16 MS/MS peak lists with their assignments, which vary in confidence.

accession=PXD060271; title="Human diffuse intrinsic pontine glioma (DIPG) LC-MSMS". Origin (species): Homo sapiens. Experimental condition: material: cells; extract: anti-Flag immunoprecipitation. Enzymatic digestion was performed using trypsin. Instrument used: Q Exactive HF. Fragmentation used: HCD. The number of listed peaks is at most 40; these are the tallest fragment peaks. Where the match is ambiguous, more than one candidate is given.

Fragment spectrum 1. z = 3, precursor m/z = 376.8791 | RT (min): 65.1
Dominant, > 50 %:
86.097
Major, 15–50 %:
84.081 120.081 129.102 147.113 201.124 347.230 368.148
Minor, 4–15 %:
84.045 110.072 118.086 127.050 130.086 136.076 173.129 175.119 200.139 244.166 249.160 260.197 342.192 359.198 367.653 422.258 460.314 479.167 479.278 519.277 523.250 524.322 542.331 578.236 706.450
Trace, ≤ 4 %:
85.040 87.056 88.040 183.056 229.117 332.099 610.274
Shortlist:
* [Carbamidomethyl]-NGGHFVISIK | 0.70
* other | 0.30
Neutral mass: 1127.615 Da
Ions assigned:
imm L/I	86.097
y1	147.113
y1-H2O	129.102
int. IS	201.124
imm F	120.081
imm K-NH3	84.081
y3	347.230
y1-NH3	130.086
imm H	110.072
y4	460.314
y9++	479.278
int. IS-CO	173.129
y6	706.450
y2	260.197
y7++	422.258
imm N	87.056

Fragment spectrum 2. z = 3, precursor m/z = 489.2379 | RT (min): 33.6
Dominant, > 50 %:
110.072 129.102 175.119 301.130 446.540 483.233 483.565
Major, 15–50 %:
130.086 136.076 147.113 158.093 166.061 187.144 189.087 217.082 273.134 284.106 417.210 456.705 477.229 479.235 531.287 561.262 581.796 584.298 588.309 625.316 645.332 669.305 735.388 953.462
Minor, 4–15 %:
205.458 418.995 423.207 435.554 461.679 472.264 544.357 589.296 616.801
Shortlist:
* SESPKEPEQLRK + a calcium ion in place of two protons (+37.947 Da) (site open) | 0.40
* other | 0.60
Neutral mass: 1464.692 Da
Ions assigned:
y1-H2O	129.102
p-NH3+++	483.565
p-H2O+++	483.233
y10++	625.316
y10+++	417.210
y9++	581.796
a2	189.087
y1	147.113
b2	217.082
y1-NH3	130.086
b8++	461.679
y4	544.357
y10-NH3++	616.801

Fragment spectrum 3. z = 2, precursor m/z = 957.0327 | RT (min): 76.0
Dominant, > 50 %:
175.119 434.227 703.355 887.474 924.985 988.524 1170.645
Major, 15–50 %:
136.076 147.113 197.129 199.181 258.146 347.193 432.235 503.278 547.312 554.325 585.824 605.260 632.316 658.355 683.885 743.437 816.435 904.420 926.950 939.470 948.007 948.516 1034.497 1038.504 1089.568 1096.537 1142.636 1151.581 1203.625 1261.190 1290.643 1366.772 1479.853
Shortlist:
* RIHFPLATYAPVISAEK | 0.85
* other | 0.15
Monoisotopic mass: 1912.0571 Da | Bonds covered: 6 of 16 | Neutral mass: 1912.051 Da | Specificity: one end was not made by the enzyme | Order taken from the database: R1-F4, P5-A10, P11-V12, A15-E16
Ions assigned:
b10	1170.645
y4	434.227
imm Y	136.076
b10++	585.824
p-NH3++	948.516
y7	743.437
b12	1366.772
b13	1479.853
y1	147.113
y5	547.312
b4	554.325
b12++	683.885
y2-H2O	258.146
y3	347.193

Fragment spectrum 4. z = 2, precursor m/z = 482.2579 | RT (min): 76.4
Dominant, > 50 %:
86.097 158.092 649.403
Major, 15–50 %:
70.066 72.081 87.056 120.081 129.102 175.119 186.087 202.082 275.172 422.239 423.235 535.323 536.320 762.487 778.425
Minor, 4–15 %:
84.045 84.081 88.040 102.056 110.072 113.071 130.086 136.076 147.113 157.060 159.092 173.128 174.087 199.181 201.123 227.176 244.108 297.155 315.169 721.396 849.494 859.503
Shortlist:
* [Carbamidomethyl]-GAGWLFGAK | 0.65
* other | 0.35
Neutral mass: 962.501 Da
Ions assigned:
imm L/I	86.097
a2	158.092
y7	778.425
a1	87.056
b2	186.087
y5	535.323
y4	422.239
y1-H2O	129.102
imm F	120.081
y3	275.172
imm K-NH3	84.081
y1	147.113
imm W	159.092
int. GW	244.108
y2-NH3	201.123
y1-NH3	130.086
y6	721.396

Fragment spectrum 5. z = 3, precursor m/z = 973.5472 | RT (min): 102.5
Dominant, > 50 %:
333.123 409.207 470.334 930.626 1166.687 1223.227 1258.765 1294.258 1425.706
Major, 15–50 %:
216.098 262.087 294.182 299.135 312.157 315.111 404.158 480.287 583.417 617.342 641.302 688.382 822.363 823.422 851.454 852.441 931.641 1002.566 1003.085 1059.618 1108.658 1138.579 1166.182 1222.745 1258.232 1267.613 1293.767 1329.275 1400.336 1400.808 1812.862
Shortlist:
* C[Propionamide]SAAALDVLANVYRDELLPHILPLLK | 0.40
* other | 0.60
Neutral mass: 2917.620 Da
Ions assigned:
y4	470.334
b3	333.123
y20++ isotope	1166.687
y23++ isotope	1294.258
y8	930.626
y20++	1166.182
b3-H2O	315.111
y22++	1258.232
y24++	1329.275
b2	262.087
y23++	1293.767
b4	404.158
y19++	1108.658
y17++	1002.566
y5	583.417

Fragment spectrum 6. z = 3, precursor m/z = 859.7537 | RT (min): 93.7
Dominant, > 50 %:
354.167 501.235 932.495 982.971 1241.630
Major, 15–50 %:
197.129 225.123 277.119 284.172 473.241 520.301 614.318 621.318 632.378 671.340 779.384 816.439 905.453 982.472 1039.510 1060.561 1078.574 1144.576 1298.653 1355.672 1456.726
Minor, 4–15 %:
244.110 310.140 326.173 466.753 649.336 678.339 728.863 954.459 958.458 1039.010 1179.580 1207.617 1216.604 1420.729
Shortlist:
* [Glu->pyro-Glu]-ELEFLGWYTTGGPPDPSDIHVHK | 0.75
* other | 0.25
Neutral mass: 2576.239 Da
Ions assigned:
y8	932.495
b3	354.167
b4	501.235
y18++ isotope	982.971
y11	1241.630
y11++	621.318
y18++	982.472
y13	1355.672
y10	1144.576
b6	671.340
b2	225.123
y15++	779.384
a2	197.129
y2	284.172
y12	1298.653
a4	473.241
b5	614.318
y19++ isotope	1039.510
int. EF	277.119
y4	520.301
y14	1456.726
int. PPD	310.140
y8++	466.753
y14++	728.863
a3	326.173
y19++	1039.010
int. GW	244.110
y13++	678.339

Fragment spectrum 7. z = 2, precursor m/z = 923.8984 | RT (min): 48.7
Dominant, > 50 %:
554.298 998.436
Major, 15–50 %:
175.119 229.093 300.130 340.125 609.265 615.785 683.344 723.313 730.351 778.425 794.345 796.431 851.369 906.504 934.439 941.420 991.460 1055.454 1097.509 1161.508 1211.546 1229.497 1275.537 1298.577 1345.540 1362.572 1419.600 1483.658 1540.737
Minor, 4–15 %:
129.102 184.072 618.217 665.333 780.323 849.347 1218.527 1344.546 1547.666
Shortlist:
* [Carbamidomethyl]-GNAGQSNYGFANSAM[Oxidation]ER | 0.60
* other | 0.40
Neutral mass: 1845.782 Da
Ions assigned:
y9	998.436
b2	229.093
y9-CH4SO	934.439
y12	1362.572
y7	794.345
y12-CH4SO	1298.577
y1	175.119
y10	1161.508
b4-NH3	340.125
b3	300.130
y6	723.313
y12-NH3	1345.540
y14-CH4SO	1483.658
y11-CH4SO	1211.546
y7-CH4SO	730.351
y5	609.265
y8	941.420
y11	1275.537
y14	1547.666
y12-H2O	1344.546
b8	849.347

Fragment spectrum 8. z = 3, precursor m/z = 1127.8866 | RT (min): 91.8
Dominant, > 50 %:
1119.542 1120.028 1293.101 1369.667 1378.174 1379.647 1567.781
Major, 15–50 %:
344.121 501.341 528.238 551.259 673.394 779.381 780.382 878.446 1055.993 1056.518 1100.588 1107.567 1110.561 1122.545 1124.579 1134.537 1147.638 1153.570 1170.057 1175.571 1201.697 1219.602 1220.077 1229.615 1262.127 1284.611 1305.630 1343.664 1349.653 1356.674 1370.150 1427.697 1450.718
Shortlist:
* LAGGNDVGIFVAGIQEGTSAEQEGLQEGDQILK + a potassium ion in place of a proton (+37.956 Da) (site open) | 0.40
* other | 0.60
Neutral mass: 3380.638 Da
Ions assigned:
y26++	1378.174
y24++	1293.101
y26-NH3++	1369.667
y10	1100.588
y24-NH3++	1284.611
y22++	1170.057
y25++	1349.653
y27++	1427.697
b6	528.238
int. GGND	344.121
y4	501.341
y6	673.394
y21++	1134.537
b9-NH3	780.382
y14++	779.381
y11	1229.615

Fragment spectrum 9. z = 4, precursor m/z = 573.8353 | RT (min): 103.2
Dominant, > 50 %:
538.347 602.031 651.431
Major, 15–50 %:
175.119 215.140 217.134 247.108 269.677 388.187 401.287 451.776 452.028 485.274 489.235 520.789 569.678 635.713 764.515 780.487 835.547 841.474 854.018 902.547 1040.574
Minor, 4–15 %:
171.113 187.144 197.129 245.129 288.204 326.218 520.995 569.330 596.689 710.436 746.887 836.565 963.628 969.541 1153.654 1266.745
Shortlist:
* [Glu->pyro-Glu]-EYITPFIRPVMQALLHIIR | 0.75
* other | 0.25
Neutral mass: 2291.312 Da
Ions assigned:
y15+++	602.031
y4	538.347
y5	651.431
y14++	854.018
b4	489.235
y7	835.547
y6	764.515
y13++	780.487
y4++	269.677
a2	247.108
int. IT	215.140
y3	401.287
y1	175.119
y16+++	635.713
y14+++	569.678
b3	388.187
y15++	902.547
int. PF-CO	217.134
int. PFIRPV	710.436
y5++	326.218
int. IT-CO	187.144
y2	288.204
p-H2O++++	569.330
int. PV	197.129
int. PF	245.129

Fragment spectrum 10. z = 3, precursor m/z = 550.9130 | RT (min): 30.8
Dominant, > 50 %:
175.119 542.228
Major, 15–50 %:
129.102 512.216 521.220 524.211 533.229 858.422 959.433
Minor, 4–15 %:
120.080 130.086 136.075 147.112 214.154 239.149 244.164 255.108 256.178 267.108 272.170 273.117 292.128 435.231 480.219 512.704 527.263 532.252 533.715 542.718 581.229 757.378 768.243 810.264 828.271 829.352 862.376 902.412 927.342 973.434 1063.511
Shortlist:
* HEEQPAPGYDTH[Carbamidomethyl]GR | 0.35
* other | 0.65
Neutral mass: 1649.717 Da
Ions assigned:
y1	175.119
b4	524.211
y8	959.433
b8-NH3	829.352
y8++	480.219
y7	862.376
y4	527.263
imm Y	136.075
b2	267.108

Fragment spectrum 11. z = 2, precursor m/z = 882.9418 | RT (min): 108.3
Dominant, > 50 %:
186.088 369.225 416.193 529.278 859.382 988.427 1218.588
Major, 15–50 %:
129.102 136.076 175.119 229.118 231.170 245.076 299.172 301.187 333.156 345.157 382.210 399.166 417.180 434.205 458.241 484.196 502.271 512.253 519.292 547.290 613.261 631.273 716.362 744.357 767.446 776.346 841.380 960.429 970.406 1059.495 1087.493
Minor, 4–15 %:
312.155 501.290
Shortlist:
* ANFTLPDVGDFLDEVL | 0.90
Monoisotopic mass: 1763.8618 Da | Bonds covered: 5 of 15 | Neutral mass: 1763.869 Da | Specificity: one end was not made by the enzyme | Order taken from the database: A1-N2, P6-E14, V15-L16
Ions assigned:
b4-H2O	416.193
b5-H2O	529.278
b2	186.088
y11	1218.588
b5	547.290
b4	434.205
y2	231.170
int. PDVGDF	631.273
b3	333.156
a5	519.292
b4-NH3	417.180
int. PDV	312.155

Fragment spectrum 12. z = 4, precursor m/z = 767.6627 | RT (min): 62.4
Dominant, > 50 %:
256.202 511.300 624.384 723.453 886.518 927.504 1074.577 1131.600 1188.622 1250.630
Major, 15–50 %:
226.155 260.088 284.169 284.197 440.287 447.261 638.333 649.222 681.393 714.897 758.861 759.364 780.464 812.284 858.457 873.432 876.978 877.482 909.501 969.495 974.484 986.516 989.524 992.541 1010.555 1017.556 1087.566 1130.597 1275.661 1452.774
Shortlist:
* TSPKPAVVETVTTAK[Carbamidomethyl]PQQIQALMDEVTK | 0.35
* other | 0.65
Neutral mass: 3066.622 Da
Ions assigned:
b27-NH3++	1452.774
y11++	638.333
b19++	1017.556
y10-NH3	1130.597
y11	1275.661
b7	681.393
b10-H2O	992.541
b9	909.501
y27+++	989.524
b8	780.464
b10	1010.555

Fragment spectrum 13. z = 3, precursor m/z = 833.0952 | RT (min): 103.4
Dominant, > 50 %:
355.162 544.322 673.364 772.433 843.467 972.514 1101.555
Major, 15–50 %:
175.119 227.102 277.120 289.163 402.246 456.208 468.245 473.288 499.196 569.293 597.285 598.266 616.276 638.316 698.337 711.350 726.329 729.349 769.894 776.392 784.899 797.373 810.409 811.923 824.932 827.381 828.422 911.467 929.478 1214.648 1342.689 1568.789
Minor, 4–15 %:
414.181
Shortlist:
* E[Methyl]C[Carbamidomethyl]GVGVIVTPEQIEEAVEAAINR | 0.85
* other | 0.15
Monoisotopic mass: 2496.2530 Da | Bonds covered: 15 of 22 | Neutral mass: 2496.264 Da | Order taken from the database: E1-V6, I7-V8, P10-E11
Ions assigned:
y6	673.364
y10	1101.555
y7	772.433
y9	972.514
int. PEQ	355.162
y5	544.322
y8	843.467
b8	828.422
b6	616.276
y4	473.288
y14	1568.789
b9	929.478
y3	402.246
b6-H2O	598.266
y11	1214.648
y2	289.163
y1	175.119
int. TPEQ	456.208
y14++	784.899
int. PEQIE	597.285
b5-H2O	499.196
int. PE	227.102
b7-H2O	711.350
int. PEQI	468.245
int. PEQIEE	726.329
b8-H2O	810.409
y12	1342.689
y14-NH3++	776.392
b9-H2O	911.467

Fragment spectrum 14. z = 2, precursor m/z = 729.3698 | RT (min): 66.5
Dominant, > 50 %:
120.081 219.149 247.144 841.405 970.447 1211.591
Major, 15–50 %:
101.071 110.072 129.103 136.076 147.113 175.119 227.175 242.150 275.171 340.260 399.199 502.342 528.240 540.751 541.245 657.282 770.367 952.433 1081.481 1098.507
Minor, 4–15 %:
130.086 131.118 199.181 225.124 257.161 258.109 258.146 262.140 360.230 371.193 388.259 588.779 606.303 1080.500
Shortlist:
* FVIQEALEEHDK | 0.99
Monoisotopic mass: 1456.7198 Da | Bonds covered: 10 of 11 | Neutral mass: 1456.725 Da | Specificity: one end was not made by the enzyme | Order taken from the database: F1-V2
Ions assigned:
a2	219.149
b2	247.144
y8	970.447
imm F	120.081
y10	1211.591
y7	841.405
y9-NH3	1081.481
y9	1098.507
int. IQ	242.150
y1-H2O	129.103
y3	399.199
y6	770.367
imm H	110.072
y5	657.282
y9-NH3++	541.245
y1	147.113
y8-H2O	952.433
y4	528.240
y9-H2O++	540.751
imm Q	101.071
y10++	606.303
int. IQE	371.193
y9-H2O	1080.500
y2	262.140
y1-NH3	130.086
b3	360.230
int. QE	258.109

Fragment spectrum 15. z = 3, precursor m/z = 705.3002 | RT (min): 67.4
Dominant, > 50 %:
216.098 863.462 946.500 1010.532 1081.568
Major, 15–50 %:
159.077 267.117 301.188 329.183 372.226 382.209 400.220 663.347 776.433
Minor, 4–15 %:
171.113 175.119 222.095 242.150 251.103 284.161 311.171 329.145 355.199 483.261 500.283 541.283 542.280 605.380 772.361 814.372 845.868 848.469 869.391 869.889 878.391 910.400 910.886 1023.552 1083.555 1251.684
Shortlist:
* MYEM[Oxidation]DDTEHPEDGIFIR | 0.85
* other | 0.15
Monoisotopic mass: 2112.8769 Da | Bonds covered: 7 of 16 | Neutral mass: 2112.879 Da | Specificity: one end was not made by the enzyme | Order taken from the database: M1-Y2, D5-E8, P10-D12, G13-I16
Ions assigned:
y8	946.500
a2	267.117
y5	605.380
y9	1083.555
y15-CH4SO++	878.391
y13++	772.361
y1	175.119
y15++	910.400
y14++	845.868
y9++	542.280

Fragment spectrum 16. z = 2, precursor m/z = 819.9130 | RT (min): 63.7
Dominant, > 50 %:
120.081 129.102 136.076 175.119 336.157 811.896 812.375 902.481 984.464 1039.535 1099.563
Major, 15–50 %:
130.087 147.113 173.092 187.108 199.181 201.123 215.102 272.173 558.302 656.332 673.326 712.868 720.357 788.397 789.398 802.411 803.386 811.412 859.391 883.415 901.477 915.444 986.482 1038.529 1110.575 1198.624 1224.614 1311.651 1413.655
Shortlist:
* DVLSN[Deamidated]AHIQNELER | 0.60
* other | 0.40
Neutral mass: 1637.811 Da
Ions assigned:
y1	175.119
p-NH3++	811.412
y11	1311.651
y11++	656.332
b2	215.102
a2	187.108
y12++	712.868
y6	788.397
y7	901.477
y10	1224.614
y8	1038.529